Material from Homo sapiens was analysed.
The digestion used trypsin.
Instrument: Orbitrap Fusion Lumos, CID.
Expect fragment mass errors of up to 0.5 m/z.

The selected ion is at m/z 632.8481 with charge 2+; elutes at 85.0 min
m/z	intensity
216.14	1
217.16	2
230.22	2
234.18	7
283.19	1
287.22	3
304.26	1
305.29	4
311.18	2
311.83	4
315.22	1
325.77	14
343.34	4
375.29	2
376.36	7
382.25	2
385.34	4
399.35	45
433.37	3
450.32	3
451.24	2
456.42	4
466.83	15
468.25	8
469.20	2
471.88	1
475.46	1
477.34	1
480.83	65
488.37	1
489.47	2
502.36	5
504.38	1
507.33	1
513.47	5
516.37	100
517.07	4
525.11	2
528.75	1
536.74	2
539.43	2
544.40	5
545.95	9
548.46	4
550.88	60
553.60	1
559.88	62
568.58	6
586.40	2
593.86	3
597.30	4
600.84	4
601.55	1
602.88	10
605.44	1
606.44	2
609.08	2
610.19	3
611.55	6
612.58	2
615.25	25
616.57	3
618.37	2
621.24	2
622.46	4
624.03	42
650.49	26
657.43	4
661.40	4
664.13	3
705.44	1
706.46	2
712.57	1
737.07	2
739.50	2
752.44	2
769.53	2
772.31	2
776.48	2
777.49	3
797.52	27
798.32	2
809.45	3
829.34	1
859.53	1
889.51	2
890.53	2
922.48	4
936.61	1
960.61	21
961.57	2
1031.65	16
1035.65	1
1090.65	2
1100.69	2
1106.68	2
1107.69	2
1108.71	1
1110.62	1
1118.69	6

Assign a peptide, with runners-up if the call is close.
{"(+229.16)-IIGHFYASQ": "99%"}

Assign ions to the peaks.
[(234.18, "y_2"), (287.22, "y_3-H2O"), (305.29, "y_3"), (325.77, "b_4++"), (343.34, "b_1"), (399.35, "b_5++"), (450.32, "y_4-H2O"), (456.42, "b_2"), (468.25, "y_4"), (469.20, "y_4 13C"), (480.83, "b_6++"), (513.47, "b_3"), (516.37, "b_7++"), (550.88, "b_8-H2O++"), (559.88, "b_8++"), (597.30, "y_5-H2O"), (615.25, "y_5"), (622.46, "a_4"), (624.03, "precursor-H2O++"), (650.49, "b_4"), (769.53, "a_5"), (797.52, "b_5"), (798.32, "b_5 13C"), (809.45, "y_7"), (922.48, "y_8"), (960.61, "b_6"), (961.57, "b_6 13C"), (1031.65, "b_7"), (1090.65, "a_8"), (1118.69, "b_8")]

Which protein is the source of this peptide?
Insulin-like growth factor 2 mRNA-binding protein 1 (IGF2BP1, Q9NZI8), residues 539 to 547.

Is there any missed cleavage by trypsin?
No.